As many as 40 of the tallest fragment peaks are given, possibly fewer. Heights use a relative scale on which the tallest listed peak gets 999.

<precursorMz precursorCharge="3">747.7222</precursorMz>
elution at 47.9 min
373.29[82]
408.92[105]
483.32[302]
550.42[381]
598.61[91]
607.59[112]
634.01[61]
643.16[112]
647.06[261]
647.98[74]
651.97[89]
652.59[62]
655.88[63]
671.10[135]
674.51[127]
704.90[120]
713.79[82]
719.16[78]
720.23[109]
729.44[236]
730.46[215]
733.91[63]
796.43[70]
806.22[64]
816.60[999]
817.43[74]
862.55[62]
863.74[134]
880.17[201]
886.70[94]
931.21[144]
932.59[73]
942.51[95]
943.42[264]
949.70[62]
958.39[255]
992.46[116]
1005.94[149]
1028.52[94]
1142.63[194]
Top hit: NVIGVTM[+15.9949]LLANPADPSSPTTAR (90%)
PTMs: oxidation on M7; Calculated mass: 2240.1471 Da; Mass error: -1.0 ppm; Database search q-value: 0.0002; Precursor neutral mass: 2240.145 Da; Order not fixed by the main ion series: N1-I3, G4-V5, T6-L9, P12-A13, S16-R22
Fragment annotation:
408.92  y8^2
483.32  b5
550.42  y11^2
607.59  y12^2
634.01  y13-H2O^2
643.16  y13^2
647.06  b13-H2O^2
655.88  b13^2
713.79  b14^2
719.16  y7
796.43  b16-H2O^2
816.60  y8
817.43  y8 iso1
880.17  y17^2
931.21  y9
958.39  y19^2
1028.52  b10
1142.63  b11

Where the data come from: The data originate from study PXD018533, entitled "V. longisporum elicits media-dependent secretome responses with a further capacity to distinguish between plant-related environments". Source species: Verticillium longisporum. Experimental condition: strain: Vl43; material: culture supernatant (exoproteome); medium: simulated xylem medium; time: 4 days in test medium after 4 days pre-culture. The protease used was trypsin. How were the spectra acquired? On LTQ Orbitrap Velos, using CID. Expect fragment mass errors of up to 0.5 m/z.